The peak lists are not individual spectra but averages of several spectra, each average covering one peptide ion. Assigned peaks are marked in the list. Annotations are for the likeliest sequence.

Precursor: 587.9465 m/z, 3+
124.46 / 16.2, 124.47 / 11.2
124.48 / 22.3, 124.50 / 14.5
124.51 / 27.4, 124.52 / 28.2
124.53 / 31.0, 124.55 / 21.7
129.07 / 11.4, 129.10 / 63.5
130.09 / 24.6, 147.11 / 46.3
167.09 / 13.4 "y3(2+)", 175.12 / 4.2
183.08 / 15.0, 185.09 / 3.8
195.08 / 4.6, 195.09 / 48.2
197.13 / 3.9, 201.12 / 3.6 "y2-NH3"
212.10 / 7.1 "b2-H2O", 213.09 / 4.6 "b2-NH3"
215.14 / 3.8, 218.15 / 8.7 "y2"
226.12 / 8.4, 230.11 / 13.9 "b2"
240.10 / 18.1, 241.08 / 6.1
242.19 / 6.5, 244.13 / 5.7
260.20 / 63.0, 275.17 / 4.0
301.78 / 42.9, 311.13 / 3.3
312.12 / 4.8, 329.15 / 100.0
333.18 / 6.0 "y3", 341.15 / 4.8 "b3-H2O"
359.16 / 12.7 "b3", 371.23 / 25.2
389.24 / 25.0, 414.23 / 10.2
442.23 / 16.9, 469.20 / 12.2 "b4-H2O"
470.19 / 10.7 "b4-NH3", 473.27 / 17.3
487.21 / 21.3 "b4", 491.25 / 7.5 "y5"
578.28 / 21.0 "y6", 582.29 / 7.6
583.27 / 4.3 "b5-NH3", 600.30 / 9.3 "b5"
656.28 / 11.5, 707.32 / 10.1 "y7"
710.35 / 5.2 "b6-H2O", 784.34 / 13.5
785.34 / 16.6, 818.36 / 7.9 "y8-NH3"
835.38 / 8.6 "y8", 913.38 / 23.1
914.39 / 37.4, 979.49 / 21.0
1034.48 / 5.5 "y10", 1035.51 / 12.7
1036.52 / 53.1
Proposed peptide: QTEQLQAQQESSADKA
P(correct): 99%
Modifications: none; Formula: C70H116N22O31; Bonds covered: 11 of 15; Source protein: Putative symporter YfeH (yfeH, P39836); Organism: Escherichia coli

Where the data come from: The sample was taken from Escherichia coli. Fragmentation was done with HCD.